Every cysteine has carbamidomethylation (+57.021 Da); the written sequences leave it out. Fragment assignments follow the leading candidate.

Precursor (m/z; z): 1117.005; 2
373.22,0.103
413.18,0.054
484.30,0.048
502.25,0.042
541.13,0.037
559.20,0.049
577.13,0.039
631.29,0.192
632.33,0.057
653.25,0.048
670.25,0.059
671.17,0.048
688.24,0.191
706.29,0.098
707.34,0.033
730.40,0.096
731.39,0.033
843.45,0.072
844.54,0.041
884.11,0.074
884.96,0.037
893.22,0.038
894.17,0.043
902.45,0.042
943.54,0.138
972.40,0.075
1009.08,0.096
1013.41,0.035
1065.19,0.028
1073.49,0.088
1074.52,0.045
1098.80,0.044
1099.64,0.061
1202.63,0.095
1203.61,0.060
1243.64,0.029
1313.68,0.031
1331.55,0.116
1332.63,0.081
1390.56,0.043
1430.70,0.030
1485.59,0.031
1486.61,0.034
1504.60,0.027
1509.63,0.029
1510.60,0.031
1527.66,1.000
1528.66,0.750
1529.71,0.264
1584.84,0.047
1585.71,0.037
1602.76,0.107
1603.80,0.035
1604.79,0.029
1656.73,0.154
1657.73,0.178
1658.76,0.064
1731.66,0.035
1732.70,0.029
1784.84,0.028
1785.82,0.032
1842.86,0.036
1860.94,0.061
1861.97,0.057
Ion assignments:
  373.22 y3
  484.30 y4-H2O
  502.25 y4
  559.20 b5-H2O
  577.13 b5
  631.29 y5
  632.33 y5 13C
  688.24 b6-H2O
  706.29 b6
  707.34 b6 13C
  730.40 y6
  731.39 y6 13C
  843.45 y7
  844.54 y7 13C
  902.45 b8
  943.54 y16²⁺
  972.40 y8
  1009.08 y17²⁺
  1013.41 b9-H2O
  1073.49 y9
  1074.52 y9 13C
  1202.63 y10
  1203.61 y10 13C
  1243.64 b11-H2O
  1313.68 y11-H2O
  1331.55 y11
  1332.63 y11 13C
  1390.56 b12
  1430.70 y12
  1485.59 b13-H2O
  1486.61 b13-NH3
  1509.63 y13-H2O
  1527.66 y13
  1528.66 y13 13C
  1584.84 b14-H2O
  1602.76 b14
  1603.80 b14 13C
  1656.73 y14
  1657.73 y14 13C
  1731.66 b15
  1732.70 b15 13C
  1784.84 y15
  1785.82 y15 13C
  1842.86 b16-H2O
  1860.94 b16
  1861.97 b16 13C
Best match: ESMTQEPVEETELVEEPEK - very high, 99%
Molecular formula: C93H149N21O40S
Theoretical neutral mass: 2231.9991 Da
Bond coverage: 15 of 18
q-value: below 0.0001
Order taken from the database: E1-S2, P17-K19

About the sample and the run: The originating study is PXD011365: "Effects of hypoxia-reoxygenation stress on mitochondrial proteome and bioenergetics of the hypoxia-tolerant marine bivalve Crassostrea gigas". The sample was obtained from Magallana gigas. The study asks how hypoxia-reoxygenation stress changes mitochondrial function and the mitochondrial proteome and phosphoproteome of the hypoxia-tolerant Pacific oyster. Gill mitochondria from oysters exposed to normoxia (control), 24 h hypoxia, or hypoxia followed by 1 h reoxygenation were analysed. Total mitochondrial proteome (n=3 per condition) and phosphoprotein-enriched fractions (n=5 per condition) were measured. Experimental condition: material: gill mitochondria; extract: phosphoprotein-enriched mitochondrial proteins. Proteolysis was carried out with trypsin. Fragmentation: CID. Fragment tolerance: 0.5 m/z.